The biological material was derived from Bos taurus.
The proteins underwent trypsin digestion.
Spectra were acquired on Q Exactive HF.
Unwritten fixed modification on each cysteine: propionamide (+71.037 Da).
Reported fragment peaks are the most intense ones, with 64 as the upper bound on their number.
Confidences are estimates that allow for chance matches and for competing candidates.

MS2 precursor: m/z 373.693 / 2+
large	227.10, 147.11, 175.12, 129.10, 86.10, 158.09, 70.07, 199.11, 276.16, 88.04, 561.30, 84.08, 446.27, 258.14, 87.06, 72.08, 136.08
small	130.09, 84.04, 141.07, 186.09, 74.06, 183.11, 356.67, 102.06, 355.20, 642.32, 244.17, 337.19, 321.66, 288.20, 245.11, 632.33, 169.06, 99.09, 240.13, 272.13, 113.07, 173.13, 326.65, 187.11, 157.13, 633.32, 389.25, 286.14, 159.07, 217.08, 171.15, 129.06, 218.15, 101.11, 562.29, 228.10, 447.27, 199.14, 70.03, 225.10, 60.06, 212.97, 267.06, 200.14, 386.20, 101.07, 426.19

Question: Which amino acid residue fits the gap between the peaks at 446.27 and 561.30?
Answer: A difference of 115.03 is observed; it matches aspartate (D), residue mass 115.03.

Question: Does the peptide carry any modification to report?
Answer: Modifications to report: none.

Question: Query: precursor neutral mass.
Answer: 745.371 Da, which is the difference m/z − 1.00728 multiplied by 2.

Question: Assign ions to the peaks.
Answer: 175.12 y1 +R | 288.20 y2 +I | 389.25 y3 +T | 446.27 y4 +G | 561.30 y5 +D | 632.33 y6 +A | 186.09 b2 +NA | 169.06 b2-NH3 | 87.06 a1 | 158.09 a2 | 74.06 immonium T | 86.10 immonium L/I | 88.04 immonium D

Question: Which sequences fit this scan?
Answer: NADGTIR
Confidence: 99%

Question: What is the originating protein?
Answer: Aldo-keto reductase family 1 member A1 (AKR1A1, Q3ZCJ2), residues 128 to 134.

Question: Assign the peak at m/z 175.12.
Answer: The ion at m/z 175.12 is y1, corresponding to the last residue (R), charge 1+.